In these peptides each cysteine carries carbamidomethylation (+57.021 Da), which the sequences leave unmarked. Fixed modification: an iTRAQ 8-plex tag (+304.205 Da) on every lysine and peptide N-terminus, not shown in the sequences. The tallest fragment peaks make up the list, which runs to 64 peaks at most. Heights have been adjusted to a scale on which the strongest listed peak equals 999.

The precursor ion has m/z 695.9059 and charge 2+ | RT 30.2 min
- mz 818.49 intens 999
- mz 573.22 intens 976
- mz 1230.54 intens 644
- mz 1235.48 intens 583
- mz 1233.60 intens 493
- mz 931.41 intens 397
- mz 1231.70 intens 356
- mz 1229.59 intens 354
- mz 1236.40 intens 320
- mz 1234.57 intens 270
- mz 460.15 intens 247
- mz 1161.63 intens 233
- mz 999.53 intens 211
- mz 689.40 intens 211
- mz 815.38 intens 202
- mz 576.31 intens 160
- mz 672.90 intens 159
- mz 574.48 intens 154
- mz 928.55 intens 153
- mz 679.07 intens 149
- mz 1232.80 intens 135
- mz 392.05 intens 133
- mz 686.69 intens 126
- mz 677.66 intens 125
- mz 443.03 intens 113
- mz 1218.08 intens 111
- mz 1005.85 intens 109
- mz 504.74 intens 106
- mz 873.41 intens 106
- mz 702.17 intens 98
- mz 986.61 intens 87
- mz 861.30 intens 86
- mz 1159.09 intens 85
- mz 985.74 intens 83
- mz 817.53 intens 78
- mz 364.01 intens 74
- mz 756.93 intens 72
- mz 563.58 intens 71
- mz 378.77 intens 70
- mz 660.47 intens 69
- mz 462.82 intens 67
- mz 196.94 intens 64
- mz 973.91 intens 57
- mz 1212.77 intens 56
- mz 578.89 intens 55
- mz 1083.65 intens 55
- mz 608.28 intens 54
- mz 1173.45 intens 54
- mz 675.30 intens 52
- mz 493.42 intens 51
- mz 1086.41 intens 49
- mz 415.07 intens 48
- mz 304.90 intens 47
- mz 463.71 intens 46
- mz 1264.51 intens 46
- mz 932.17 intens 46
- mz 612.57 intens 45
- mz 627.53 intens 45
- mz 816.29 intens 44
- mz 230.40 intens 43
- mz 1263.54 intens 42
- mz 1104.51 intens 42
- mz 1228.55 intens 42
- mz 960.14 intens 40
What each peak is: 392.05 is b1; 460.15 is y4; 573.22 is y5; 576.31 is b3; 686.69 is prec-H2O 2+; 689.40 is b4; 702.17 is y6; 815.38 is y7; 816.29 is y7 iso1; 818.49 is b5; 928.55 is y8; 931.41 is b6; 999.53 is y9
Plausible peptides: {"SALLEIPGMR": 0.99}
Modifications: only the fixed ones
Chemical formula: C54[13C]7H107N16[15N]O17S
Theoretical neutral mass: 1389.7957 Da
Cleavages seen: 6 of 9
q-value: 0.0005
Source protein: Autophagy-related protein 20 (ATG20, Q07528)
Protein positions: 90-99

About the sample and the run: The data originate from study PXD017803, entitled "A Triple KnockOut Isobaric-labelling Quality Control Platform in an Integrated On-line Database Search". The biological material was derived from Saccharomyces cerevisiae. The digesting enzyme was trypsin. Fragmentation was carried out by CID. Fragments were measured at unit resolution, so match them within 0.5 m/z.